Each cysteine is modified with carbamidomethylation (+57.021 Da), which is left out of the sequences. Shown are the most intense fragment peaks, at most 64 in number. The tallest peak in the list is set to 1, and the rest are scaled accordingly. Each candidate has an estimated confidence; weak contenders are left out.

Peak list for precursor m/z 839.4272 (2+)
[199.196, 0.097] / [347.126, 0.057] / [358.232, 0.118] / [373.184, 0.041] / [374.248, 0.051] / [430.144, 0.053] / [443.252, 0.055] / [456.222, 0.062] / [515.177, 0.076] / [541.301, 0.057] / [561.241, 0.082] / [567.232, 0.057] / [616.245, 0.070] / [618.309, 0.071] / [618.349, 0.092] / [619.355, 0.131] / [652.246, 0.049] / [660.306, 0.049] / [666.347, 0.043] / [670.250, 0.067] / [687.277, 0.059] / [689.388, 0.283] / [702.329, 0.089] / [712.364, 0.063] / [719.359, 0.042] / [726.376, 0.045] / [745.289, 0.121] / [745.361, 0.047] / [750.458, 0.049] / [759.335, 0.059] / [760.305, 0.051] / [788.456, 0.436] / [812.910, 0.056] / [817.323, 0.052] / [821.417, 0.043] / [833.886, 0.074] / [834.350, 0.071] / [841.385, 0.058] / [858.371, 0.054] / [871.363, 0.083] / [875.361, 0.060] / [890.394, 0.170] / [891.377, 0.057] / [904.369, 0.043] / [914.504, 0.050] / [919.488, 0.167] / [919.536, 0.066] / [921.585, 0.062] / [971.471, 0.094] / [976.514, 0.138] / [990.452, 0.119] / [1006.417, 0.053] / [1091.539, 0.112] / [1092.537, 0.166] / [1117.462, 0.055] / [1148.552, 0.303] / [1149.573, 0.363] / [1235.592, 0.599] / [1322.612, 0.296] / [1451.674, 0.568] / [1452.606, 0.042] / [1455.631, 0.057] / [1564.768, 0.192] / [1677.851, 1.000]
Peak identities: [(618.349, "y6"), (689.388, "y7 +A"), (788.456, "y8 +V"), (919.488, "y9 +M"), (976.514, "y10 +G"), (1564.768, "y16"), (702.329, "b7"), (890.394, "b9 +GM"), (660.306, "y14-NH3++"), (1677.851, "prec")]
Putative peptide: IVESSGEGMVASVDVAK, probable
Error: +6.4 ppm; Share of listed intensity explained: 33%; Backbone bonds with an ion: 6 of 16; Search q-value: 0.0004; Measured neutral mass: 1676.840 Da

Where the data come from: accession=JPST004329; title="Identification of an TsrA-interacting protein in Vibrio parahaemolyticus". TsrA-His6 immobilised on Ni-NTA beads and incubated with V. parahaemolyticus lysate; bound proteins separated by SDS-PAGE, Coomassie stained, ~17 kDa band excised for LC-MS/MS protein identification. Experimental condition: organism: Vibrio parahaemolyticus; strain: RIMD2210633. Proteolysis: trypsin.